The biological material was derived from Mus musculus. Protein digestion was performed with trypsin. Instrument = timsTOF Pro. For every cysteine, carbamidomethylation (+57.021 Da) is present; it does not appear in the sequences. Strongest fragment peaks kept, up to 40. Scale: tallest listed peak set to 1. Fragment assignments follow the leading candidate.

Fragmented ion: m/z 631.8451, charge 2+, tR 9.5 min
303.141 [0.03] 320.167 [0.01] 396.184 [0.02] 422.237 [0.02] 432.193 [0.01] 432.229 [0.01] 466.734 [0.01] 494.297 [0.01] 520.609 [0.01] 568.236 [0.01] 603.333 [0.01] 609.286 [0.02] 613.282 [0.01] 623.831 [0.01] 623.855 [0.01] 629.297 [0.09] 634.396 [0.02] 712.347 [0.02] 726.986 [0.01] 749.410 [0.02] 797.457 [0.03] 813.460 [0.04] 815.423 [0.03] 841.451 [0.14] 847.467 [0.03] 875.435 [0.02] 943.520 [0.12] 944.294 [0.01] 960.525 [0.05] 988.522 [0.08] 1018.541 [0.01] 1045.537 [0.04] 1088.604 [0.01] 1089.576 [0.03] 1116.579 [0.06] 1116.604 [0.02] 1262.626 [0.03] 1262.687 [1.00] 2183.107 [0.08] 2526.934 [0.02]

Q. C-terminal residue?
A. It is lysine (K).

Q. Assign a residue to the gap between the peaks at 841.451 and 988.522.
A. The residue mass of phenylalanine (F) is 147.068, which matches the gap of 147.071.

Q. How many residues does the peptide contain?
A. The peptide has 11 residues.

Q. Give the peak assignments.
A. y4 = 422.24; y6 = 634.40; y7 = 749.41; y9 = 943.52; b2 = 320.17; b5 = 629.30; b7 = 841.45; b8 = 988.52; b9 = 1045.54; b10 = 1116.58; b2-NH3 = 303.14; a7 = 813.46; a8 = 960.53; precursor = 1262.69

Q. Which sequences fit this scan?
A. YRPPDVLFGAK - near certain

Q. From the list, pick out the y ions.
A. y4, y6, y7 and y9.

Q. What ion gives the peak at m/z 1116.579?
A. That peak, m/z 1116.579, is b10: the first 10 residues (YRPPDVLFGA), charge 1+.